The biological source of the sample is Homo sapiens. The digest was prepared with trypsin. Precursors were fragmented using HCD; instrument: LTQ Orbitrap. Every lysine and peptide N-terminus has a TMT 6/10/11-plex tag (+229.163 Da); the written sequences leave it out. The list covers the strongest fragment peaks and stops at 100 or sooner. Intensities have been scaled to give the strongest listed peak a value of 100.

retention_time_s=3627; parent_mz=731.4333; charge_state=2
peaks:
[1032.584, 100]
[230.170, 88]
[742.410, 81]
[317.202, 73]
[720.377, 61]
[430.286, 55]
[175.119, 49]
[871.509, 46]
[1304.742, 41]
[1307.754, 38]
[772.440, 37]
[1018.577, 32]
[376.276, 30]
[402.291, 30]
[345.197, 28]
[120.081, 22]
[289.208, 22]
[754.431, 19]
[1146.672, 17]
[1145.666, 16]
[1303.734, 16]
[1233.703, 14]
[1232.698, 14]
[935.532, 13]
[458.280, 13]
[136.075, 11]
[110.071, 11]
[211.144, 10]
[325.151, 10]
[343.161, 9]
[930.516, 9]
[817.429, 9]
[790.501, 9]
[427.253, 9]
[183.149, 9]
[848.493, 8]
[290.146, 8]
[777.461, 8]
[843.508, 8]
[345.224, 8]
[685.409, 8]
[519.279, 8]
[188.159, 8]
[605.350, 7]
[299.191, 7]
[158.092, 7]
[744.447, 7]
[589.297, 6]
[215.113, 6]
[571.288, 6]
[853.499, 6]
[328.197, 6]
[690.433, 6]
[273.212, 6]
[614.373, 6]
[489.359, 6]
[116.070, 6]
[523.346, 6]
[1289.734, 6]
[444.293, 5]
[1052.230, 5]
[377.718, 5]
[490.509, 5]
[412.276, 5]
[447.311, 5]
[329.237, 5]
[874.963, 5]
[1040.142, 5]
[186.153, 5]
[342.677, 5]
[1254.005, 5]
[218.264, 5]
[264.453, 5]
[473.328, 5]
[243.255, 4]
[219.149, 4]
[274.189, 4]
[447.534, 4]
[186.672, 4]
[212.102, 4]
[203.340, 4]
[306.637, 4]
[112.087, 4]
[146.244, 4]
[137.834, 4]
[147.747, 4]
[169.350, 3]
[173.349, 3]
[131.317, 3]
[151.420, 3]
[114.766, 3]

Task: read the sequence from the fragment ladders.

Precursor record: m/z 731.4333 | charge 2+ | neutral mass 1460.852 Da.

For the y series, read from the C-terminus and start from water plus a proton (19.018):
y1 175.119: +156.101 = R
y3 345.224: +170.105 = a gap consistent with A + V, or G + L/I
y4 444.293: +99.069 = V
y6 690.433: +246.140 = a gap consistent with F + V
y7 777.461: +87.028 = S
y8 848.493: +71.032 = A
y9 935.532: +87.039 = S
y10 1032.584: +97.052 = P
y11 1145.666: +113.082 = L/I
Remainder from the last y ion to MH+: 316.19 = S with the terminal +229.16

With a proton (1.007) as the starting point, the b ladder from the N-terminus reads:
b1 317.202: +316.195 = S with the terminal +229.16
b2 430.286: +113.084 = L/I
b4 614.373: +184.087 = a gap consistent with P + S
b5 685.409: +71.036 = A
b6 772.440: +87.031 = S
b7 871.509: +99.069 = V
b8 1018.577: +147.068 = F

Combined: SLPSASVFV(170.105 Da)R. These steps give only the mass of each gap. L stands for leucine or isoleucine, which have the same mass.

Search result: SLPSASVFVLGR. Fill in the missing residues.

Gap 170.105 -> LG (170.106)
The whole peptide comes to 1460.855 Da, against 1460.852 measured.

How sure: 99%
Assigned peaks:
112.09,immonium R-NH3
120.08,immonium F
158.09,y1-NH3+
175.12,y1+
183.15,internal LP-CO
211.14,internal LP
215.11,y2-NH3+
230.17,tag ion
289.21,a1+
317.20,b1+
328.20,y3-NH3+
343.16,internal PSAS
345.22,y3+
402.29,a2+
412.28,b2-H2O+
430.29,b2+
444.29,y4+
589.30,internal PSASVF
614.37,b4+
685.41,b5+
690.43,y6+
744.45,a6+
754.43,b6-H2O+
772.44,b6+
777.46,y7+
843.51,a7+
848.49,y8+
853.50,b7-H2O+
871.51,b7+
935.53,y9+
1018.58,b8+
1032.58,y10+
1145.67,y11+
1146.67,y11+ iso1